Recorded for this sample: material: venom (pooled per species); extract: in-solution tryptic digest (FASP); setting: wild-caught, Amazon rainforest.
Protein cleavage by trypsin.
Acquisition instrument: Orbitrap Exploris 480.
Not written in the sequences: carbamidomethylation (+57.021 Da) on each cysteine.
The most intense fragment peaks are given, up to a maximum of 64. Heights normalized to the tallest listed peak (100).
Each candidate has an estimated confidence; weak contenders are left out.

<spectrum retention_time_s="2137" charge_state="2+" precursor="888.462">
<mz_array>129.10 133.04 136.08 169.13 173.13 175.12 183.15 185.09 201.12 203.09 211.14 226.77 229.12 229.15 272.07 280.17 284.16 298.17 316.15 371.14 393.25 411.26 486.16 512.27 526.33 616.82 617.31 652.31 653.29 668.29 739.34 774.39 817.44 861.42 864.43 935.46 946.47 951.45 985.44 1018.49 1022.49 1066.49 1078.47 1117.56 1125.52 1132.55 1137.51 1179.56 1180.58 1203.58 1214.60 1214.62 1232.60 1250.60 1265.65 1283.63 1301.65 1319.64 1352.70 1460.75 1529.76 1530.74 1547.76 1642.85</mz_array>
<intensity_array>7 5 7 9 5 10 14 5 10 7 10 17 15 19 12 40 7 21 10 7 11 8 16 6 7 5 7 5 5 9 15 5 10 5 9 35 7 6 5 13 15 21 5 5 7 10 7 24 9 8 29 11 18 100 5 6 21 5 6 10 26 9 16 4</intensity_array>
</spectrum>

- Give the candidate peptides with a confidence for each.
  LDSPVSNSEHIAPLSLP
Estimated probability: 99%

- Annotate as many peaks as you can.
  y2 = 229.15 | y5 = 526.33 | b2 = 229.12 | b3 = 316.15 | b5 = 512.27 | b10 = 1066.49 | b11 = 1179.56 | b12 = 1250.60 | b14 = 1460.75 | b15 = 1547.76 | b15++ = 774.39 | y2-H2O = 211.14 | y3-H2O = 298.17 | y4-H2O = 411.26 | b12-H2O = 1232.60 | b15-H2O = 1529.76 | b15-NH3 = 1530.74 | b16-H2O = 1642.85 | a2 = 201.12 | int. SP = 185.09 | int. SPV = 284.16

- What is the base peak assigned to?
  The peak at m/z 1250.60 is assigned to b12, which represents the first 12 residues (LDSPVSNSEHIA), charge 1+.

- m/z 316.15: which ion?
  m/z 316.15 = b3; the first 3 residues (LDS), charge 1+.